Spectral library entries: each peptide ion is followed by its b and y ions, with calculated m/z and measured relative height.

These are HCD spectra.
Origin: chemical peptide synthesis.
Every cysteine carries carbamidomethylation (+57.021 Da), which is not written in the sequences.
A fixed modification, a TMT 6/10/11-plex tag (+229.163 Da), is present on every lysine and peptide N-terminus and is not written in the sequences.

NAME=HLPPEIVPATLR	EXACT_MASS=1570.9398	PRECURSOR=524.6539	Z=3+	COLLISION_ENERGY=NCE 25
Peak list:
1. 175.119 : 2 = y1
2. 240.660 : 2 = b2²⁺
3. 279.174 : 34 = y5²⁺
4. 289.187 : 12 = b3²⁺
5. 328.708 : 5 = y6²⁺
6. 367.229 : 7 = b1
7. 389.251 : 2 = y3
8. 402.234 : 41 = b5²⁺
9. 458.776 : 74 = b6²⁺
10. 460.288 : 4 = y4
11. 480.313 : 44 = b2
12. 498.298 : 4 = y9²⁺
13. 508.311 : 24 = b7²⁺
14. 546.824 : 38 = y10²⁺
15. 557.341 : 100 = y5
16. 577.366 : 2 = b3
17. 656.409 : 12 = y6
18. 769.493 : 7 = y7
19. 803.461 : 10 = b5
20. 898.536 : 3 = y8
21. 916.545 : 9 = b6
22. 995.588 : 7 = y9
23. 1015.614 : 5 = b7

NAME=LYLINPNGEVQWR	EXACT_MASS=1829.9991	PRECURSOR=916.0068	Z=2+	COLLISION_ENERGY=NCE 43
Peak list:
1. 175.119 : 32 = y1
2. 343.254 : 100 = b1
3. 361.198 : 12 = y2
4. 489.257 : 6 = y3
5. 506.318 : 82 = b2
6. 588.325 : 14 = y4
7. 619.402 : 44 = b3
8. 732.486 : 15 = b4
9. 774.389 : 6 = y6
10. 846.529 : 14 = b5
11. 888.432 : 2 = y7
12. 985.485 : 13 = y8
13. 1099.528 : 7 = y9
14. 1212.612 : 4 = y10
15. 1325.696 : 3 = y11
16. 1488.759 : 1 = y12

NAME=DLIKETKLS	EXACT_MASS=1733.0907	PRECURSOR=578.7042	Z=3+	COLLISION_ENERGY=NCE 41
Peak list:
1. 345.197 : 100 = b1
2. 458.281 : 76 = b2
3. 464.815 : 13 = b4²⁺
4. 529.337 : 32 = b5²⁺
5. 571.365 : 65 = b3
6. 576.392 : 21 = y3
7. 579.860 : 20 = b6²⁺
8. 582.374 : 14 = y6²⁺
9. 638.916 : 19 = y7²⁺
10. 677.440 : 47 = y4
11. 695.458 : 50 = y8²⁺
12. 806.482 : 43 = y5
13. 1057.666 : 6 = b5
14. 1158.714 : 5 = b6
15. 1163.740 : 7 = y6

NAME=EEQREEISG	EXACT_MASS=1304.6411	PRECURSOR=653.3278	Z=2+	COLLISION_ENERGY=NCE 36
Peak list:
1. 163.071 : 26 = y2
2. 359.213 : 25 = b1
3. 386.711 : 22 = b4²⁺
4. 451.232 : 27 = b5²⁺
5. 488.255 : 48 = b2
6. 515.754 : 100 = b6²⁺
7. 572.296 : 30 = b7²⁺
8. 615.812 : 29 = b8²⁺
9. 616.314 : 50 = b3
10. 690.342 : 6 = y6
11. 818.400 : 31 = y7
12. 947.443 : 23 = y8

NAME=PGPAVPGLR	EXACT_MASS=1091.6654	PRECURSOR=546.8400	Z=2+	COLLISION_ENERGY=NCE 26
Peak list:
1. 175.119 : 53 = y1
2. 271.176 : 5 = y5²⁺
3. 384.244 : 26 = b2
4. 442.277 : 23 = y4
5. 541.346 : 4 = y5
6. 552.334 : 19 = b4
7. 651.403 : 100 = b5
8. 709.436 : 32 = y7
9. 766.457 : 22 = y8
10. 805.477 : 12 = b7
11. 918.561 : 47 = b8

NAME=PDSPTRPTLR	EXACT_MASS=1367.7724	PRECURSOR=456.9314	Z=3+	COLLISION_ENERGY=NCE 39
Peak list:
1. 175.119 : 36 = y1
2. 243.655 : 7 = y4²⁺
3. 288.203 : 2 = y2
4. 321.706 : 1 = y5²⁺
5. 372.230 : 1 = y6²⁺
6. 389.251 : 5 = y3
7. 420.756 : 6 = y7²⁺
8. 442.250 : 83 = b2
9. 464.272 : 100 = y8²⁺
10. 486.303 : 42 = y4
11. 521.786 : 2 = y9²⁺
12. 529.282 : 30 = b3
13. 541.296 : 10 = b8²⁺
14. 597.838 : 8 = b9²⁺

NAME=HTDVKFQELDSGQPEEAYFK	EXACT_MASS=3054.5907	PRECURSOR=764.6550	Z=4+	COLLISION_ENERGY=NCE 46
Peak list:
1. 184.118 : 2 = b1²⁺
2. 292.156 : 11 = b3²⁺
3. 341.690 : 3 = b4²⁺
4. 347.215 : 16 = b5³⁺
5. 367.229 : 27 = b1
6. 376.276 : 95 = y1
7. 396.238 : 3 = b6³⁺
8. 438.924 : 3 = b7³⁺
9. 468.277 : 7 = b2
10. 481.938 : 5 = b8³⁺
11. 520.319 : 39 = b5²⁺
12. 523.344 : 100 = y2
13. 583.304 : 57 = b3
14. 593.853 : 24 = b6²⁺
15. 657.882 : 28 = b7²⁺
16. 682.372 : 10 = b4
17. 686.407 : 44 = y3
18. 722.403 : 35 = b8²⁺
19. 757.445 : 21 = y4
20. 778.945 : 5 = b9²⁺
21. 836.459 : 26 = b10²⁺
22. 879.975 : 4 = b11²⁺
23. 886.487 : 14 = y5
24. 908.486 : 7 = b12²⁺
25. 972.515 : 5 = b13²⁺
26. 1015.530 : 5 = y6
27. 1112.583 : 3 = y7

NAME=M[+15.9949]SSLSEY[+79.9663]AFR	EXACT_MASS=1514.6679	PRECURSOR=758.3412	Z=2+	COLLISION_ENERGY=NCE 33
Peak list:
1. 175.119 : 100 = y1
2. 322.187 : 13 = y2
3. 377.206 : 39 = b1
4. 393.224 : 12 = y3
5. 464.238 : 8 = b2
6. 551.270 : 10 = b3
7. 636.254 : 35 = y4
8. 664.354 : 19 = b4
9. 765.297 : 9 = y5
10. 852.329 : 29 = y6
11. 880.428 : 21 = b6
12. 965.413 : 13 = y7
13. 1052.445 : 26 = y8
14. 1123.458 : 11 = b7
15. 1139.477 : 34 = y9
16. 1194.495 : 13 = b8
17. 1341.564 : 10 = b9

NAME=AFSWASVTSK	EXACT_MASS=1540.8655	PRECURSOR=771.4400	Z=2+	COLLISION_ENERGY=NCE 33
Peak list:
1. 301.207 : 100 = b1
2. 376.276 : 53 = y1
3. 448.276 : 75 = b2
4. 463.308 : 53 = y2
5. 535.308 : 80 = b3
6. 564.355 : 93 = y3
7. 663.424 : 37 = y4
8. 721.387 : 53 = b4
9. 750.456 : 92 = y5
10. 792.424 : 64 = b5
11. 821.493 : 83 = y6
12. 879.456 : 42 = b6
13. 978.525 : 24 = b7
14. 1007.572 : 31 = y7
15. 1079.572 : 16 = b8
16. 1094.604 : 34 = y8
17. 1166.604 : 4 = b9
18. 1241.673 : 23 = y9

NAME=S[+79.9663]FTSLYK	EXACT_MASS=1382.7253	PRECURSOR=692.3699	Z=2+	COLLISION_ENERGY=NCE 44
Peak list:
1. 376.276 : 100 = y1
2. 397.169 : 18 = b1
3. 539.339 : 75 = y2
4. 739.455 : 23 = y4
5. 840.503 : 12 = y5
6. 987.571 : 7 = y6

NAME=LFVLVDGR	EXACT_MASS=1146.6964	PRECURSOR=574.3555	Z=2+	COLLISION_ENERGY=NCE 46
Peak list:
1. 175.119 : 16 = y1
2. 232.140 : 100 = y2
3. 343.254 : 30 = b1
4. 347.167 : 4 = y3
5. 446.236 : 2 = y4
6. 490.323 : 40 = b2
7. 559.320 : 3 = y5
8. 589.391 : 28 = b3
9. 658.388 : 2 = y6
10. 702.475 : 9 = b4
11. 805.457 : 4 = y7

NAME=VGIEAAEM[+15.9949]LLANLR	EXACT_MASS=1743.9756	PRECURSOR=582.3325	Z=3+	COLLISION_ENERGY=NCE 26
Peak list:
1. 175.119 : 9 = y1
2. 288.203 : 8 = y2
3. 402.246 : 30 = y3
4. 423.747 : 18 = y7²⁺
5. 473.283 : 90 = y4
6. 488.268 : 11 = y8²⁺
7. 499.344 : 8 = b3
8. 586.367 : 94 = y5
9. 628.387 : 33 = b4
10. 699.424 : 100 = b5
11. 770.461 : 61 = b6
12. 846.487 : 27 = y7
13. 899.504 : 34 = b7
14. 975.529 : 16 = y8
15. 1046.539 : 31 = b8
16. 1159.623 : 8 = b9